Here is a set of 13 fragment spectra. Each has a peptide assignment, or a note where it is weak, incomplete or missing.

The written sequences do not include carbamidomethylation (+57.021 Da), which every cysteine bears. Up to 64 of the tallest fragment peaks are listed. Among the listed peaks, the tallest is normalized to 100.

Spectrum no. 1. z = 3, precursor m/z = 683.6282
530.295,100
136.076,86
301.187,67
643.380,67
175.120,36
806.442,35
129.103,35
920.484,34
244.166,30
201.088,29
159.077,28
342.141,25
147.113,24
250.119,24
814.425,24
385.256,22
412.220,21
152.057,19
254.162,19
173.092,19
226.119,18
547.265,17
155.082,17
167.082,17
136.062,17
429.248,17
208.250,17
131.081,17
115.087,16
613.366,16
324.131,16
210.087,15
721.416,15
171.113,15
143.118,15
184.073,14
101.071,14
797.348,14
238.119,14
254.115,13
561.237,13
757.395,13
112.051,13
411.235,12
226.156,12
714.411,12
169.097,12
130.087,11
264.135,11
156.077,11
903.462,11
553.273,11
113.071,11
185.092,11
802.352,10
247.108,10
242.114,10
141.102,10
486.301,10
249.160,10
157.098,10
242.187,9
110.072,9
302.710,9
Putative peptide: GTS(+79.97)NPAS(+79.97)PSGLNYITQGPK (confidence 0.50); alternatively GTSNPAS(+79.97)PS(+79.97)GLNYITQGPK (confidence 0.30); alternatively GTS(+79.97)NPASPS(+79.97)GLNYITQGPK (confidence 0.10)
The doubt is over which residue is modified.
Peak assignments for the leading candidate: imm. Q at 101.071; y1-H2O at 129.103; y1-NH3 at 130.087; a2 at 131.081; imm. Y at 136.076; internal PA-CO at 141.102; internal GL-CO at 143.118; y1 at 147.113; internal GP at 155.082; internal PS-CO at 157.098; b2 at 159.077; internal PS-H2O at 167.082; internal PA at 169.097; internal GL at 171.113; internal PS at 185.092; y2-H2O at 226.156; internal PSG at 242.114; y2 at 244.166; y3 at 301.187; b4-H3PO4 at 342.141; y4-H2O at 411.235; y4-NH3 at 412.220; y4 at 429.248; y5 at 530.295; y6 at 643.380; y7 at 806.442; y8-NH3 at 903.462; y8 at 920.484

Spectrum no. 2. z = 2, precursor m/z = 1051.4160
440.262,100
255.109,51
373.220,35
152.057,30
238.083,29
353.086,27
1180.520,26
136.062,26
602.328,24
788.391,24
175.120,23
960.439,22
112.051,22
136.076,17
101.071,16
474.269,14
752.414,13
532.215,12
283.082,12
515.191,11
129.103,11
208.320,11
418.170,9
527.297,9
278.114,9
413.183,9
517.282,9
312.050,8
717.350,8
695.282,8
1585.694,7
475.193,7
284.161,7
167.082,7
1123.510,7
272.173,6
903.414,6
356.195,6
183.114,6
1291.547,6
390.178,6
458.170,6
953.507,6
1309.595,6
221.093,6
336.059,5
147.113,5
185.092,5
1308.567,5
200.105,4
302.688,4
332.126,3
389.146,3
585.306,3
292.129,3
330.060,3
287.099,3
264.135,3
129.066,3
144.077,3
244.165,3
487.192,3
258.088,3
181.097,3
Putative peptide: S(+79.97)GQYGGYQGYGDADQTPTR selected as M+1 (confidence 0.90)
Modified residues: phosphorylation on S1; Monoisotopic mass: 2099.8222 Da; Explained intensity: 50%; Backbone bonds with an ion: 13 of 18
Peak assignments: imm. Q at 101.071; imm. Y at 136.076; y1 at 175.120; internal YG at 221.093; b3-H3PO4 at 255.109; internal QY-CO at 264.135; internal YGG at 278.114; internal QY at 292.129; b3-NH3 at 336.059; b3 at 353.086; y3-NH3 at 356.195; y3 at 373.220; b4-H3PO4 at 418.170; y4 at 474.269; b5-H3PO4 at 475.193; b6-H3PO4 at 532.215; y5-NH3 at 585.306; y5 at 602.328; b7-H3PO4 at 695.282; y6 at 717.350; y7 at 788.391; y8 at 903.414; y9 at 960.439; y10 at 1123.510; y11 at 1180.520; y12-NH3 at 1291.547; y12 at 1308.567; y15 at 1585.694

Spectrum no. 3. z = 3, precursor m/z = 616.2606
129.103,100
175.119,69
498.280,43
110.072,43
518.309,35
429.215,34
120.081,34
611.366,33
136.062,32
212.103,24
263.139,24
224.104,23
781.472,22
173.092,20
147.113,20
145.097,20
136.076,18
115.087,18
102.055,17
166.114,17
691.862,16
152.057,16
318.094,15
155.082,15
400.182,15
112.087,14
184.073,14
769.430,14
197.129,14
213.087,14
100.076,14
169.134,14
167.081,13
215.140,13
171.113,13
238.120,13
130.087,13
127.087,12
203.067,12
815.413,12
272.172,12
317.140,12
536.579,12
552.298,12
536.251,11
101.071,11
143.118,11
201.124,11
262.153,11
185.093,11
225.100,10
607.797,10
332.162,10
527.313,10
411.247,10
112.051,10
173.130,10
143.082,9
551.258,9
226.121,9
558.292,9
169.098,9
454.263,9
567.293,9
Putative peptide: RCSGQS(+79.97)ET(+79.97)GLISHVR (confidence 0.35); alternatively RCS(+79.97)GQS(+79.97)ETGLISHVR (confidence 0.35); alternatively RCS(+79.97)GQSET(+79.97)GLISHVR (confidence 0.20)
The doubt is over which residue is modified.
Peak assignments for the leading candidate: imm. Q at 101.071; imm. E at 102.055; imm. H at 110.072; imm. R-NH3 at 112.087; y1 at 175.119; b2 at 317.140; y3 at 411.247; y4 at 498.280; y5 at 611.366; y7 at 781.472

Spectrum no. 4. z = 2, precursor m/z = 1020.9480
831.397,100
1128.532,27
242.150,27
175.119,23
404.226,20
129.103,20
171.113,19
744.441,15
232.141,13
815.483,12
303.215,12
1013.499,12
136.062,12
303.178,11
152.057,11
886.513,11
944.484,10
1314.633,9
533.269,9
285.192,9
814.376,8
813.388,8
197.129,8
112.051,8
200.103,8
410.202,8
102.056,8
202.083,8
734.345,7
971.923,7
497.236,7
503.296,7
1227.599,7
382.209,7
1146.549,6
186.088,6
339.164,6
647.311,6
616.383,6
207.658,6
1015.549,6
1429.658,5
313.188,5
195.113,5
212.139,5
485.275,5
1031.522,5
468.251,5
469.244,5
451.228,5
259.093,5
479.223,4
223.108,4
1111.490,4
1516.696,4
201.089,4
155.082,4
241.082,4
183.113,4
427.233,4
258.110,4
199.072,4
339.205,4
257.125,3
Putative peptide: LGAANSDSVDS(+79.97)LPSNETAGR (confidence 0.95)
Modified residues: phosphorylation on S11; Monoisotopic mass: 2039.8797 Da; Mass error: +0.9 ppm; Explained intensity: 63%; Backbone bonds with an ion: 14 of 19
Peak assignments: imm. E at 102.056; b2 at 171.113; y1 at 175.119; internal AN at 186.088; internal GAA at 200.103; internal NS at 202.083; y2 at 232.141; b3 at 242.150; internal AAN at 257.125; a4 at 285.192; y3 at 303.178; b4 at 313.188; y4 at 404.226; b5-NH3 at 410.202; b5 at 427.233; b6-NH3 at 497.236; y5 at 533.269; y6 at 647.311; y7 at 734.345; y8-H2O at 813.388; y8-NH3 at 814.376; y8 at 831.397; y9 at 944.484; y10-H3PO4 at 1013.499; y10 at 1111.490; y11-H3PO4 at 1128.532; y12-H3PO4 at 1227.599; y13-H3PO4 at 1314.633; y14-H3PO4 at 1429.658; y15-H3PO4 at 1516.696

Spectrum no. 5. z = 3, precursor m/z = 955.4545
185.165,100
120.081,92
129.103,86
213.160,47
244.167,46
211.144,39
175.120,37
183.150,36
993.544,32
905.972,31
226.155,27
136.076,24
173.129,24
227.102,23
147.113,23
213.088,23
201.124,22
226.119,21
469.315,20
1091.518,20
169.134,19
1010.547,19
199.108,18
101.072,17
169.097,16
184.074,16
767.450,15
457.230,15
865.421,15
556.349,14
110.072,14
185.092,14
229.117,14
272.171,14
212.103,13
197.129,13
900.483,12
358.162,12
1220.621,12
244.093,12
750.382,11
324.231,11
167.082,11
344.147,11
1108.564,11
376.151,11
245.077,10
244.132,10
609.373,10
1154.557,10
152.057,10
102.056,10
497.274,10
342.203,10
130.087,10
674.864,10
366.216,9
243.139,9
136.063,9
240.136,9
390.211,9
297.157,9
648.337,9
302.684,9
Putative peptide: LVEDLEEENKLAFQDPESAAS(+79.97)PKPK (confidence 0.60); alternatively LVEDLEEENKLAFQDPES(+79.97)AASPKPK (confidence 0.30)
The doubt is over which residue is modified.
Peak assignments for the leading candidate: imm. Q at 101.072; imm. E at 102.056; imm. F at 120.081; y1-H2O at 129.103; y1-NH3 at 130.087; y1 at 147.113; a2 at 185.165; b2 at 213.160; y2-H2O at 226.155; y2 at 244.167; b3 at 342.203; internal VED at 344.147; internal EDL at 358.162; b4 at 457.230; y4 at 469.315; y10-H3PO4 2+ at 497.274; y6-H3PO4 at 609.373; y8-H3PO4 at 767.450; y8 at 865.421; y10-H3PO4 at 993.544; y10 at 1091.518; y11-H3PO4 at 1108.564

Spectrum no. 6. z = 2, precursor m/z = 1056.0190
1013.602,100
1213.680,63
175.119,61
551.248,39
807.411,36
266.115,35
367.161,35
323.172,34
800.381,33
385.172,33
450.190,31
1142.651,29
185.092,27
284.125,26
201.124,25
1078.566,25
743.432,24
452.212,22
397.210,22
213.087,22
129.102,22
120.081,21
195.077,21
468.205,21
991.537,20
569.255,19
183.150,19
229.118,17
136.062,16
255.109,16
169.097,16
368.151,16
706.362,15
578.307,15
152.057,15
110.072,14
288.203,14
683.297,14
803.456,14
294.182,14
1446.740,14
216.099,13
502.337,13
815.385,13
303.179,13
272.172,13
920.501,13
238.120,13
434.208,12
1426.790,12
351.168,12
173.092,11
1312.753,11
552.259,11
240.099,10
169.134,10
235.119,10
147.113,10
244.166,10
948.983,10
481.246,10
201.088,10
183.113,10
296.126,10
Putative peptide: (+42.01)-S(+79.97)TATTTNVAEPITAETILR (confidence 0.75); alternatively (+42.01)-ST(+79.97)ATTTNVAEPITAETILR (confidence 0.10); alternatively (+42.01)-STAT(+79.97)TTNVAEPITAETILR (confidence 0.10)
The doubt is over which residue is modified.
Peak assignments for the leading candidate: y1 at 175.119; b2-H3PO4 at 213.087; b3-H3PO4 at 284.125; y2 at 288.203; b4-H3PO4 at 385.172; internal VAEP at 397.210; y4 at 502.337; b8-H3PO4 at 800.381; y7 at 803.456; y9 at 1013.602; y10 at 1142.651; y11 at 1213.680; y12 at 1312.753; y13 at 1426.790

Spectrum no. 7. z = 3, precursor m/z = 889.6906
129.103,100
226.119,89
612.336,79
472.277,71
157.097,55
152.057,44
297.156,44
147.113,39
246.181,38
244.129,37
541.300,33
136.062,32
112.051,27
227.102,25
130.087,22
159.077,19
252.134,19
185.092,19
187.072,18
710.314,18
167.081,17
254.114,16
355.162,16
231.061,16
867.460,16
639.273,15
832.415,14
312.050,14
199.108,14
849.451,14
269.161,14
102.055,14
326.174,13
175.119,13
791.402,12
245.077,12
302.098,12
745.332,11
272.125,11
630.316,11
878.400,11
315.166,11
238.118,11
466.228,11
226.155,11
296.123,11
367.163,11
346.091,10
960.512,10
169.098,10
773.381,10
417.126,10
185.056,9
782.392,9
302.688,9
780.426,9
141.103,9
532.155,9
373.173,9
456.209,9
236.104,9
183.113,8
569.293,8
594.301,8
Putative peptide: GVSAPSSTTGVDADDDESS(+79.97)VAS(+79.97)PEVK (confidence 0.50); alternatively GVSAPSSTTGVDADDDES(+79.97)SVAS(+79.97)PEVK (confidence 0.30)
The doubt is over which residue is modified.
Peak assignments for the leading candidate: imm. E at 102.055; a2 at 129.103; y1-NH3 at 130.087; internal AP-CO at 141.103; y1 at 147.113; b2 at 157.097; internal SA at 159.077; internal PS-H2O at 167.081; internal AP at 169.098; internal PS at 185.092; internal DA at 187.072; internal PE-CO at 199.108; b3-H2O at 226.119; internal PE at 227.102; internal DD at 231.061; b3 at 244.129; internal DE at 245.077; y2 at 246.181; internal PSS-H2O at 254.114; internal PSS at 272.125; b4-H2O at 297.156; internal DAD at 302.098; b4 at 315.166; internal PSST at 373.173; internal DADD at 417.126; y4 at 472.277; y5-H3PO4 at 541.300; y6-H3PO4 at 612.336; y5 at 639.273; y6 at 710.314; y8-H3PO4 at 878.400

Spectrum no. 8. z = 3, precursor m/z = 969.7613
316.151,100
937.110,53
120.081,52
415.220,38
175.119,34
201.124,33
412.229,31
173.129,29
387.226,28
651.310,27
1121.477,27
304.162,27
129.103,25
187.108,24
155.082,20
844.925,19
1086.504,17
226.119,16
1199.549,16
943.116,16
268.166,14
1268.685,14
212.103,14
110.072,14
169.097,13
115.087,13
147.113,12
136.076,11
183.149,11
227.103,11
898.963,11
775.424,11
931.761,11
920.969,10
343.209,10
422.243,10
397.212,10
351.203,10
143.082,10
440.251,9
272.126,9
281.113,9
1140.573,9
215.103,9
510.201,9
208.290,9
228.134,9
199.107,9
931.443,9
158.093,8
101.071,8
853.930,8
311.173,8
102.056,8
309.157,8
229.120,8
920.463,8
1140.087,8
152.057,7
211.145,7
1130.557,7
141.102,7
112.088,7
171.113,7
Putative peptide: SVRS(+79.97)PEPQPELSQRDPEEDAFEER (confidence 0.90)
Modified residues: phosphorylation on S4; Monoisotopic mass: 2906.2720 Da; Mass error: -3.4 ppm; Explained intensity: 36%; Backbone bonds with an ion: 8 of 23
Peak assignments: imm. Q at 101.071; imm. E at 102.056; imm. R-NH3 at 112.088; imm. F at 120.081; y1-NH3 at 158.093; b2-H2O at 169.097; y1 at 175.119; b2 at 187.108; y2 at 304.162; b3 at 343.209; b4-H3PO4 at 412.229; y5 at 651.310; b15-H3PO4 2+ at 844.925; precursor-H3PO4 3+ at 937.110; y18 2+ at 1086.504; y9 at 1121.477; y20 2+ at 1199.549

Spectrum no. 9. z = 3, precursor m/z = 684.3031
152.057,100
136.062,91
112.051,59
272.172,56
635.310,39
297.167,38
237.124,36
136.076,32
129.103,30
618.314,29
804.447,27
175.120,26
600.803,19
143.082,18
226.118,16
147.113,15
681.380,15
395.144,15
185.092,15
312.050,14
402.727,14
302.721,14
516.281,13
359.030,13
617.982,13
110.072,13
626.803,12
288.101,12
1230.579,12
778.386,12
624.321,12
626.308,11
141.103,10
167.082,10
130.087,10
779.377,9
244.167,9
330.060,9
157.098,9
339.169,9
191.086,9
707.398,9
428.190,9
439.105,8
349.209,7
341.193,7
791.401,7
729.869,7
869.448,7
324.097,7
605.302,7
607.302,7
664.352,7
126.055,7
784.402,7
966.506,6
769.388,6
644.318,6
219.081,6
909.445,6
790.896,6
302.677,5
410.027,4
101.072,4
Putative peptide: GVS(+79.97)PTPSATS(+79.97)TTPSATVTTK (confidence 0.20); alternatively GVS(+79.97)PTPSAT(+79.97)STTPSATVTTK (confidence 0.15); alternatively GVS(+79.97)PTPSATSTT(+79.97)PSATVTTK (confidence 0.15); alternatively GVS(+79.97)PTPSATST(+79.97)TPSATVTTK (confidence 0.10)
The doubt is over which residue is modified.
Peak assignments for the leading candidate: a2 at 129.103; y1-NH3 at 130.087; y1 at 147.113; b2 at 157.098; b3-H3PO4 at 226.118; b3 at 324.097; y3 at 349.209; y8 2+ at 402.727; y13-H3PO4 2+ at 624.321; y7 at 707.398; y8 at 804.447

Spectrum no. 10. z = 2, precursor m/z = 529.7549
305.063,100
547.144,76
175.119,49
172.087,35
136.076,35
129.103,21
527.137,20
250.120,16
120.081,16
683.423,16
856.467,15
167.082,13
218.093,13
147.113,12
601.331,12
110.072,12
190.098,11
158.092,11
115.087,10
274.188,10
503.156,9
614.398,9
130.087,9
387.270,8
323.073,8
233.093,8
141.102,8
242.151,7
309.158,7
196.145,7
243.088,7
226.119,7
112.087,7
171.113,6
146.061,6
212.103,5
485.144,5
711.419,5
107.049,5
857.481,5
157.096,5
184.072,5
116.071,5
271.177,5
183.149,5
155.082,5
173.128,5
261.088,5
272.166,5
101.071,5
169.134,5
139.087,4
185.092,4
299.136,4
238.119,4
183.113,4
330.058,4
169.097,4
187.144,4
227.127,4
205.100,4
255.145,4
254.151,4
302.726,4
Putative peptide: NYS(+79.97)NLLVR (confidence 0.99)
Modified residues: phosphorylation on S3; Monoisotopic mass: 1057.4958 Da; Mass error: -0.5 ppm; Explained intensity: 22%; Backbone bonds with an ion: 4 of 7
Peak assignments: imm. R-NH3 at 112.087; imm. Y at 136.076; y1-NH3 at 158.092; y1 at 175.119; a2 at 250.120; b2-NH3 at 261.088; y2 at 274.188; y3 at 387.270; y5 at 614.398; y6-H3PO4 at 683.423

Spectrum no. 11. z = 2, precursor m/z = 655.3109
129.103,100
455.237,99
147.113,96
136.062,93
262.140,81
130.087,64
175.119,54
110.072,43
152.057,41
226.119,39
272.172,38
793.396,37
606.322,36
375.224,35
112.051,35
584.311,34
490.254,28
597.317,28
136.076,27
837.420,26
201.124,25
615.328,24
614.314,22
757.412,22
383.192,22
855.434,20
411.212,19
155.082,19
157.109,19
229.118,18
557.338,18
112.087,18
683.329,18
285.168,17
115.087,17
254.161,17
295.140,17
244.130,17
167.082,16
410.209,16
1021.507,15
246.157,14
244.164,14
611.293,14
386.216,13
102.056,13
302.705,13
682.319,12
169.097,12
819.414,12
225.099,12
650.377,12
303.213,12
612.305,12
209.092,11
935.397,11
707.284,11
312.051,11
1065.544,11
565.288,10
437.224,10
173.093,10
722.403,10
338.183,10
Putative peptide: RQTS(+79.97)PGIDLDK (confidence 0.98)
Modified residues: phosphorylation on S4; Monoisotopic mass: 1308.6075 Da; Mass error: -0.2 ppm; Explained intensity: 42%; Backbone bonds with an ion: 8 of 10
Peak assignments: imm. R-NH3 at 112.087; y1-H2O at 129.103; y1-NH3 at 130.087; y1 at 147.113; y2-H2O at 244.130; y2 at 262.140; b2 at 285.168; y3 at 375.224; internal PGID at 383.192; b3 at 386.216; b4-H3PO4 at 455.237; y4 at 490.254; precursor-H3PO4 2+ at 606.322; b6 at 707.284; b7-H3PO4 at 722.403; y7 at 757.412; b8-H3PO4 at 837.420; b8 at 935.397; b10-H3PO4 at 1065.544

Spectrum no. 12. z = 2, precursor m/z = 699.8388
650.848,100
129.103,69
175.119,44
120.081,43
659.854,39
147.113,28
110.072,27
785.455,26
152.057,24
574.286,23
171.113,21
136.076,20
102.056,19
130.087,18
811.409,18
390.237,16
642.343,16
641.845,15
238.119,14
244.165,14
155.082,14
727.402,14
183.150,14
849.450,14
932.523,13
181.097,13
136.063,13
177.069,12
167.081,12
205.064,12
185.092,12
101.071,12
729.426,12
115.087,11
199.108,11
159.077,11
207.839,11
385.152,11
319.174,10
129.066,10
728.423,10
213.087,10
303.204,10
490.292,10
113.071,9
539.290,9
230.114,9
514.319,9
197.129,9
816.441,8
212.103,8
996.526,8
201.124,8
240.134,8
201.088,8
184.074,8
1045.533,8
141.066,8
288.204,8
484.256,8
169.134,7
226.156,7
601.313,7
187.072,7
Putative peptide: M(+15.99)GPTFGAM(+15.99)ALSGVK (confidence 0.90)
Modified residues: oxidation on M1 and oxidation on M8; Monoisotopic mass: 1397.6683 Da; Mass error: -3.8 ppm; Explained intensity: 29%; Backbone bonds with an ion: 6 of 13
Peak assignments: imm. F at 120.081; y1-H2O at 129.103; y1-NH3 at 130.087; b2-CH4SO at 141.066; y1 at 147.113; a2 at 177.069; b2 at 205.064; b3-CH4SO at 238.119; y3 at 303.204; b4-H2O at 385.152; y4 at 390.237; y9-CH4SO at 785.455; y9 at 849.450; y10-CH4SO at 932.523; y10 at 996.526

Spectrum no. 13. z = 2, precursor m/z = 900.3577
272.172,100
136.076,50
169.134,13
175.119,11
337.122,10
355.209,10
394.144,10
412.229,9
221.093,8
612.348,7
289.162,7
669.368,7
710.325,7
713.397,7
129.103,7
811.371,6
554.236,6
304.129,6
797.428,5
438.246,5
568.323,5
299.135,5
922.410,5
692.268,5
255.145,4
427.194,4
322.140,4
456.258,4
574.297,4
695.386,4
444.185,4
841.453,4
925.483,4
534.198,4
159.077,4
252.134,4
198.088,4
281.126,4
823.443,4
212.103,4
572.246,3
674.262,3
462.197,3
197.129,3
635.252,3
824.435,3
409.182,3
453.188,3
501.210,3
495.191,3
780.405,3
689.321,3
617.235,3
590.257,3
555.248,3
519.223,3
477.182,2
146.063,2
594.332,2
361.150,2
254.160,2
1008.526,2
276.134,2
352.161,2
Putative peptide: (+42.01)-MYGTGT(+79.97)GAQTGVTT(+79.97)PR (confidence 0.85); alternatively (+42.01)-MYGT(+79.97)GTGAQTGVTT(+79.97)PR (confidence 0.15)
The doubt is over which residue is modified.
Modified residues: acetylation on the N-terminus, phosphorylation on T6 and phosphorylation on T14; Monoisotopic mass: 1798.6998 Da; Mass error: +0.6 ppm; Explained intensity: 65%; Backbone bonds with an ion: 9 of 15
Peak assignments for the leading candidate: imm. Y at 136.076; a1 at 146.063; internal GT at 159.077; y1 at 175.119; internal YG at 221.093; y2-H2O at 254.160; y2-NH3 at 255.145; y2 at 272.172; internal YGT-H2O at 304.129; internal YGT at 322.140; b2 at 337.122; y3-H3PO4 at 355.209; b3 at 394.144; y3 at 453.188; y4-H3PO4 at 456.258; b4-H2O at 477.182; b4 at 495.191; b5-H2O at 534.198; y4 at 554.236; y6-H3PO4 at 612.348; b6-H3PO4 at 635.252; b7-H3PO4 at 692.268; y6 at 710.325; y7-H3PO4 at 713.397; y7 at 811.371; y8-H3PO4 at 841.453; y8-NH3 at 922.410

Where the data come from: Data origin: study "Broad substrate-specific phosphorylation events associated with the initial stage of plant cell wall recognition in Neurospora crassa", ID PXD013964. The specimen is from Neurospora crassa. Proteins were digested with trypsin. The peptides were measured on Q Exactive.